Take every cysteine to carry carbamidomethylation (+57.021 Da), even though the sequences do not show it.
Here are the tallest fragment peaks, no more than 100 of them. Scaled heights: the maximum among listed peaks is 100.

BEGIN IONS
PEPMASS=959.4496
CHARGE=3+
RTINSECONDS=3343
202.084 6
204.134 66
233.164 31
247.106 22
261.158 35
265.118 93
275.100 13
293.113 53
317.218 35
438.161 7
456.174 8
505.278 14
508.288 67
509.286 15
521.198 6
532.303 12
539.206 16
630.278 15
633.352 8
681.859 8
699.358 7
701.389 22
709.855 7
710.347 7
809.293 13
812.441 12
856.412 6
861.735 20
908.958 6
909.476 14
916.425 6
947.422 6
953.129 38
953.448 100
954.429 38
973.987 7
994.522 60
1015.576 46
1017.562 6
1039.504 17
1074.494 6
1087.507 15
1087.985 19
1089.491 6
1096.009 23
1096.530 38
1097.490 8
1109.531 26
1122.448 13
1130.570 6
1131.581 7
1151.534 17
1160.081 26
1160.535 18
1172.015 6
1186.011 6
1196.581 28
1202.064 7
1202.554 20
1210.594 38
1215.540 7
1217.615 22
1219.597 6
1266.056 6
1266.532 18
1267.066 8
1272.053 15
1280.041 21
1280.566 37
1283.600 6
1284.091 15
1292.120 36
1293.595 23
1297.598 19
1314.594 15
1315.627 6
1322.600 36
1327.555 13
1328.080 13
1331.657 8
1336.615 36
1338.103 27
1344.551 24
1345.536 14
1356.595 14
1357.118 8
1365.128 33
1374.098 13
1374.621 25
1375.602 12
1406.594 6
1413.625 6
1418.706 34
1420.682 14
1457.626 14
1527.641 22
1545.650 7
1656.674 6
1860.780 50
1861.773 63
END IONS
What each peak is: 204.134 y2 +GK, 317.218 y3 +L, 505.278 y5 +GM, 701.389 y7 +PV, 1015.576 y10 +GTR, 508.288 y10^2+, 1217.615 y12 +SD, 1331.657 y13 +N, 1418.706 y14 +S, 709.855 y14^2+, 908.958 y17^2+ +REI, 1160.081 y21^2+, 1210.594 y22^2+ +T, 1292.120 y23^2+ +Y, 293.113 b2 +EY, 456.174 b3 +Y, 1344.551 b10, 1457.626 b11 +I, 1860.780 b15, 1087.985 b18^2+ +GTR, 1280.041 b22^2+, 1336.615 b23^2+ +L, 1365.128 b24^2+ +G, 1087.507 y20-NH3^2+, 1151.534 y21-NH3^2+, 1202.064 y22-NH3^2+, 1283.600 y23-NH3^2+, 275.100 b2-H2O, 438.161 b3-H2O, 539.206 b4-H2O, 1527.641 b12-NH3, 1328.080 b23-NH3^2+, 1356.595 b24-NH3^2+, 265.118 a2, 953.129 parent-H2O^3+, 953.448 parent-NH3^3+, 202.084 int SN, 1284.091 y23-NH3^2+ 13C, 1861.773 b15 13C
Sequence: EYYTQNMEREISNSDGTRPVGMLGK at M+1, leaning, 80%; alternatively EYYTQNMEREISN(deam)SDGTRPVGMLGK, doubtful, 5%
Protein match: Pre-mRNA-splicing factor RBM22 (RBM22, Q9NW64)

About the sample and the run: This sample is of Homo sapiens origin. Sample conditions: strain: U2OS; treatment: hydroxyurea; time: 24 h; extract: His10-SUMO-2 conjugate purification (denaturing). Proteins were proteolysed with trypsin. Fragmentation was carried out by HCD.